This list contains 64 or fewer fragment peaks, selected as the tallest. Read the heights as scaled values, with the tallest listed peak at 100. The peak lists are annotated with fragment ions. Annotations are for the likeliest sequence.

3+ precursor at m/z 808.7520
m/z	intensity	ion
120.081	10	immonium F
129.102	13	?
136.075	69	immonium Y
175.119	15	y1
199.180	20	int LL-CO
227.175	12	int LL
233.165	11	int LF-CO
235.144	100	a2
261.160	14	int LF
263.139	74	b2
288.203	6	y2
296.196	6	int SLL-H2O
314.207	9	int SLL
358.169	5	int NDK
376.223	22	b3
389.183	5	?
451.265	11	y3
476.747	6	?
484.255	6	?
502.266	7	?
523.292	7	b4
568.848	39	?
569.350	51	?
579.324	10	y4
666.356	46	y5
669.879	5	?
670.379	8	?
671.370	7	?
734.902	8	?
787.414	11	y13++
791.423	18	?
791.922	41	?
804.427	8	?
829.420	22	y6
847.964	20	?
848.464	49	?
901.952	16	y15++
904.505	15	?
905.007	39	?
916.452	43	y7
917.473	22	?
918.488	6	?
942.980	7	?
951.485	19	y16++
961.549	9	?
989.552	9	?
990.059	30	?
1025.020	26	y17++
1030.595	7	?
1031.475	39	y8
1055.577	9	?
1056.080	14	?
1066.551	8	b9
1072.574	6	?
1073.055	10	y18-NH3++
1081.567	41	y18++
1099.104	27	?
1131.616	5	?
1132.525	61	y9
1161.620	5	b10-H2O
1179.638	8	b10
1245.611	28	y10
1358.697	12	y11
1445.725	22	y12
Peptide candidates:
1) YVLFVNDKSLLTDSYSQYLR: very high, 99%
Mods: none | Monoisotopic mass: 2423.2373 Da | Explained intensity: 62% | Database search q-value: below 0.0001 | Protein match: GTPase Der (der, B2UMV5) | Position in protein: 420-439 | Organism: Akkermansia muciniphila

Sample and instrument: The biological source of the sample is Akkermansia muciniphila ATCC BAA-835. Proteolytic enzyme: trypsin. Acquired on Orbitrap Exploris 480 with HCD.